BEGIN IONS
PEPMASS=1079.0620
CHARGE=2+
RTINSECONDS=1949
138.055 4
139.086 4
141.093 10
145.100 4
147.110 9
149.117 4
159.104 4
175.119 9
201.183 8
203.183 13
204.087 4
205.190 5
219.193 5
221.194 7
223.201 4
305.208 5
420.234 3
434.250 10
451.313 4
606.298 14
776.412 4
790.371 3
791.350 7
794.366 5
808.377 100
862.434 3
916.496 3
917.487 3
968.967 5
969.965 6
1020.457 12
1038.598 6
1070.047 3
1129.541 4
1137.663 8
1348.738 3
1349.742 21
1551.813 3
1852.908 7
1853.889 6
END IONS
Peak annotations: 175.119 -> y1 | 808.377 -> y6 | 1020.457 -> y8 | 1551.813 -> y10 | 776.412 -> y10++ | 862.434 -> y12++ | 434.250 -> b1 | 606.298 -> b3 | 1038.598 -> b4 | 1137.663 -> b5 | 1349.742 -> b7 | 791.350 -> y6-NH3 | 1070.047 -> prec-H2O++ | 305.208 -> whole tag
Best match: [+304.2054]-EGDK[+304.2054]VPDPTNC[+71.0371]FR - likely, 70%

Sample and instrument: Organism of origin: Penaeus vannamei. Recorded for this sample: material: hepatopancreas; treatment: white spot syndrome virus infection; time: 12 h post infection. Digested with trypsin. Run on Q Exactive HF.